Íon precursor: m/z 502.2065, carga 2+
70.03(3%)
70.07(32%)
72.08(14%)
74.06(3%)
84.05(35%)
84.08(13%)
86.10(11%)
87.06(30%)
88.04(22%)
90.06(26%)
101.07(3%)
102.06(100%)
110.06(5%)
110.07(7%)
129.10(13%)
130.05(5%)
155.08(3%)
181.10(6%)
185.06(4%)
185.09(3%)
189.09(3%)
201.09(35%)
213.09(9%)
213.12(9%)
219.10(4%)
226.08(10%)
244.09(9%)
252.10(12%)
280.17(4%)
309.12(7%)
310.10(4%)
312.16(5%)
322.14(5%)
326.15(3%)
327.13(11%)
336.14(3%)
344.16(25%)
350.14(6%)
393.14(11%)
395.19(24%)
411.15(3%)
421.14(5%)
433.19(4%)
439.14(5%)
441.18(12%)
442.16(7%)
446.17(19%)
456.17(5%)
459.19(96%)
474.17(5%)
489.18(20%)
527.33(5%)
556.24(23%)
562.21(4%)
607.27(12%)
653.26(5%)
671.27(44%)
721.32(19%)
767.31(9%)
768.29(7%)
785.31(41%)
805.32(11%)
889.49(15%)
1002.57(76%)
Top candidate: M(ox)PVDPDNEA (99%)
Chemical formula: C40H62N10O18S; Theoretical neutral mass: 1002.3964 Da; Error: +2.0 ppm; Cleavages seen: 6 of 8; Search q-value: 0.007; Source protein: Alpha-synuclein (SNCA, P37840); Neutral mass: 1002.398 Da; Stretches of unproven order: M1-V3
Peak annotations: 70.07 -> imm. P, 72.08 -> imm. V, 84.05 -> imm. E-H2O, 87.06 -> imm. N, 88.04 -> imm. D, 90.06 -> y1, 102.06 -> imm. E, 181.10 -> b2-CH4SO, 201.09 -> y2-H2O, 219.10 -> y2, 280.17 -> b3-CH4SO, 312.16 -> int PVD, 326.15 -> b3-H2O, 327.13 -> int PDN, 344.16 -> b3, 395.19 -> b4-CH4SO, 441.18 -> b4-H2O, 456.17 -> int PDNE, 459.19 -> b4, 556.24 -> b5, 607.27 -> b6-CH4SO, 653.26 -> b6-H2O, 671.27 -> b6, 721.32 -> b7-CH4SO, 767.31 -> b7-H2O, 768.29 -> b7-NH3, 785.31 -> b7

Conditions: The specimen is from Homo sapiens. Experimental condition: extract: MHC class I immunoprecipitated peptides. These are peptides measured without any protease digest. Source instrument: orbitrap.